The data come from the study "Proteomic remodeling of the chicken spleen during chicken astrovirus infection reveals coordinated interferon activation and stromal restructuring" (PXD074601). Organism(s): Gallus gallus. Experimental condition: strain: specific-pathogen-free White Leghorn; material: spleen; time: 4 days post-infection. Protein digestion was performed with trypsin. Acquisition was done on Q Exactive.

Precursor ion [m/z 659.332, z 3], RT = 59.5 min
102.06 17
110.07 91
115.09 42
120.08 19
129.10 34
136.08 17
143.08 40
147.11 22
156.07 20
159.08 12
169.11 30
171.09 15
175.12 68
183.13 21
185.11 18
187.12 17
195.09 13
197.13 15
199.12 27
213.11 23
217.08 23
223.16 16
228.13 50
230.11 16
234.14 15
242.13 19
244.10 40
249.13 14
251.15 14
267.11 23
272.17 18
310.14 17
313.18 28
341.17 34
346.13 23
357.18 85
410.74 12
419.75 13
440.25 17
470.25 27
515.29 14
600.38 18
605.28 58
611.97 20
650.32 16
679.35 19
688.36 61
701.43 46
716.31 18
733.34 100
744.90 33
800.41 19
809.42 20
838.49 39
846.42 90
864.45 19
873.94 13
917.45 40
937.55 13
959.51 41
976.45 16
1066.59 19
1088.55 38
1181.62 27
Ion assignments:
imm H 110.07
y1 175.12
y12++ 688.36
y6 701.43
a2 115.09
y16++ 917.45
y7 838.49
y13++ 744.90
y10 1181.62
y16+++ 611.97
y14++ 809.42
y9 1066.59
y12-H2O++ 679.35
y14-H2O++ 800.41
y5 600.38
imm E 102.06
b3 230.11
y15++ 873.94
y7++ 419.75
y8 937.55
y7-H2O++ 410.74
Possible peptides:
- AASEELGHDEVHTQALLR [high, 99%]
Molecular formula: C83H134N26O30 | Calculated monoisotopic mass: 1974.9759 Da | Backbone bonds with an ion: 12 of 17 | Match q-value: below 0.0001 | Observed mass: 1974.974 Da | Order not shown by the fragments: G7-H8, Q14-L17